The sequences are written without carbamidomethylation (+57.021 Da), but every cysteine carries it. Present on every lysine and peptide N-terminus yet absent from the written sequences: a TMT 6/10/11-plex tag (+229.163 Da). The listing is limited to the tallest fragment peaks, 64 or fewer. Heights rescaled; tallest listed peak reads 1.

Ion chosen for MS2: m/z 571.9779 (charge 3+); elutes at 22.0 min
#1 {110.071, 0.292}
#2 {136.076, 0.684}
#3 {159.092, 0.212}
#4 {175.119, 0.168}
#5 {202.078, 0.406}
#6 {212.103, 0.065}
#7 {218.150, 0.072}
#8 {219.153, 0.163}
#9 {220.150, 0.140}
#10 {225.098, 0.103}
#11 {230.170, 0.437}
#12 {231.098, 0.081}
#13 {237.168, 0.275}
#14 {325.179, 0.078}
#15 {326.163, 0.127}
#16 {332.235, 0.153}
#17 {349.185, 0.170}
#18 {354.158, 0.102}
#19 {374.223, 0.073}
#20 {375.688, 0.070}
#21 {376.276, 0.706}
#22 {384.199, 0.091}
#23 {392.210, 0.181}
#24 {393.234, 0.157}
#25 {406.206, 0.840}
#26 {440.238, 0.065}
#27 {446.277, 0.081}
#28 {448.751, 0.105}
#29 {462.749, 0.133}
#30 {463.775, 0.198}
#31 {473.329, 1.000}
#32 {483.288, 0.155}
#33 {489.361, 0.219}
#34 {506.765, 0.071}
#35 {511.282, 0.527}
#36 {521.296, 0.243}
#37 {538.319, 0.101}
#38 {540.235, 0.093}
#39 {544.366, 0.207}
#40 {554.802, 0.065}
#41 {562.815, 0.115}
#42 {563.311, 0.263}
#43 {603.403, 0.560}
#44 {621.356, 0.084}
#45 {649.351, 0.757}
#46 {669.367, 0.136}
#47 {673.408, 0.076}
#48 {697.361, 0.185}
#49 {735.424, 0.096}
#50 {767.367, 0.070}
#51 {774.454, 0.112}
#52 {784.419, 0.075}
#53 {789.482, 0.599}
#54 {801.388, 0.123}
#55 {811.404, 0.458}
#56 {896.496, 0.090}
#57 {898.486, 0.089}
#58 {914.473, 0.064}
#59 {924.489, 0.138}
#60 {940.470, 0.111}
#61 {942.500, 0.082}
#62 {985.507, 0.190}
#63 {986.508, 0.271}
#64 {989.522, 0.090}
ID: YQQYQTEAPK
P(correct): 99%
Modified residues: only the fixed ones | Calculated mass: 1712.9139 Da | Precursor mass error: -1.2 ppm | Explained intensity: 35% | Bonds covered: 8 of 9 | Protein match: OmpH family outer membrane protein (EU348_12730, A0A411DNX3) | Location: 69-78 | Precursor neutral mass: 1712.912 Da
Ions assigned: {"376.276": "y1", "473.329": "y2", "237.168": "y2++", "544.366": "y3", "673.408": "y4", "774.454": "y5", "393.234": "b1", "521.296": "b2", "649.351": "b3", "940.470": "b5", "621.356": "a3", "136.076": "immonium Y", "230.170": "intact tag"}

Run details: organism=Chryseobacterium sp. P567. Recorded for this sample: strain: WX1; material: cells; time: 24 h; medium: doxycycline degradation medium. The peptides result from digestion with trypsin. The spectra come from Orbitrap Exploris 480, and fragmentation was by HCD.